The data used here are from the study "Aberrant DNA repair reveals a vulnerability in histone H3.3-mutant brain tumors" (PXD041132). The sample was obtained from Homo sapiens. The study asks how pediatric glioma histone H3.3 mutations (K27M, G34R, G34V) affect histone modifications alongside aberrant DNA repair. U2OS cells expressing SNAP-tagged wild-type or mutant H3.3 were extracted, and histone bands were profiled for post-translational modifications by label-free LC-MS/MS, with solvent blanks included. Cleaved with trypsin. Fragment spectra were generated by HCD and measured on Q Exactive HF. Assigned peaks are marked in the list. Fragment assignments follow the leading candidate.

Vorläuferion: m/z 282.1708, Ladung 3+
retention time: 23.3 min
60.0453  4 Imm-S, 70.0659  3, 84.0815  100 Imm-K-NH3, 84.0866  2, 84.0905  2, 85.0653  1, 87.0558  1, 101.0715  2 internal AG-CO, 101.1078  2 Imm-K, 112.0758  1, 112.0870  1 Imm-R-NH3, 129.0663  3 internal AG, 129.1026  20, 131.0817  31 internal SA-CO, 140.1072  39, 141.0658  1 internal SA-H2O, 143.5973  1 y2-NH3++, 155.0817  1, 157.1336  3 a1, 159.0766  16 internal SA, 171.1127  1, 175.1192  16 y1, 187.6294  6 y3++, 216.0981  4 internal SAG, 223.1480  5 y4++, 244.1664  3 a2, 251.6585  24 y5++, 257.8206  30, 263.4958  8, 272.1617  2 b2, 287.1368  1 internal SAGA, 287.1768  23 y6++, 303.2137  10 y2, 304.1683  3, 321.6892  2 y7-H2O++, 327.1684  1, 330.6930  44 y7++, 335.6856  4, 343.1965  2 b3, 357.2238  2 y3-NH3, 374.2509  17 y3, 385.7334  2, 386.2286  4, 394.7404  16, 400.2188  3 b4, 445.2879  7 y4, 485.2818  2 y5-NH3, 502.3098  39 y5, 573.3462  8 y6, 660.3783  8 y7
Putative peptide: K[+56.0262]SAGAAKR (80%); [+56.0262]-KSAGAAKR (5%)
The peaks do not settle the modification site.
Organism: Homo sapiens
Neutral mass: 843.491 Da